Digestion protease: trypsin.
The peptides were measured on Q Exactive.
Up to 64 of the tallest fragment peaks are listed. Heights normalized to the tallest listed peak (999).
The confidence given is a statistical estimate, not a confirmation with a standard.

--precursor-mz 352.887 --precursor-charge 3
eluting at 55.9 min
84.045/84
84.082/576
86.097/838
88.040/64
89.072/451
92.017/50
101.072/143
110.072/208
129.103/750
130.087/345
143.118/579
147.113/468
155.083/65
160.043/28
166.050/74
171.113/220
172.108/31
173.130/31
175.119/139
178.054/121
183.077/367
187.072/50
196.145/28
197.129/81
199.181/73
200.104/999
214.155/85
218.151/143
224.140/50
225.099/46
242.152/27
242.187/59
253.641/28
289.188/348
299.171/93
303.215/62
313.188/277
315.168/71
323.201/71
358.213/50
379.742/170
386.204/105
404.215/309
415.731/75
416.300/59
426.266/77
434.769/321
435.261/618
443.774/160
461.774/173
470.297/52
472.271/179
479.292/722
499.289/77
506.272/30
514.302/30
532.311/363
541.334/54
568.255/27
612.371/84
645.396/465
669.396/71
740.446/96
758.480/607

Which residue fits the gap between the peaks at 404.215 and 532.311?
A gap of 128.096 fits lysine (K), residue mass 128.095.

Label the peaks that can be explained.
- y1, 147.113
- y2, 218.151
- y3, 289.188
- y4, 404.215
- y5, 532.311
- y6, 645.396
- y6++, 323.201
- y7, 758.480
- y7++, 379.742
- y8++, 443.774
- y9++, 479.292
- b2, 171.113
- b3, 299.171
- y1-H2O, 129.103
- y1-NH3, 130.087
- y4-H2O, 386.204
- y5-H2O, 514.302
- y8-H2O++, 434.769
- y8-NH3++, 435.261
- a2, 143.118
- int(AQ-CO), 172.108
- int(DA), 187.072
- int(AQ), 200.104
- int(QL-CO), 214.155
- int(QL), 242.152
- int(LK), 242.187
- int(AQL), 313.188
- int(KDA), 315.168
- int(LLKD), 470.297
- Imm-Q-NH3, 84.045
- Imm-K-NH3, 84.082
- Imm-L/I, 86.097
- Imm-D, 88.040
- Imm-Q, 101.072

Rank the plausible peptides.
VAQLLKDAAK
Match probability: 99%

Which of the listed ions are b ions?
b2 and b3.

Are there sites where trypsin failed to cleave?
Uncut after K6; total 1.

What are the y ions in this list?
y1, y2, y3, y4, y5, y6, y7, y8 and y9.

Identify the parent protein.
Small ribosomal subunit protein bS16 (rpsP, Q9HXP9), residues 71 to 80.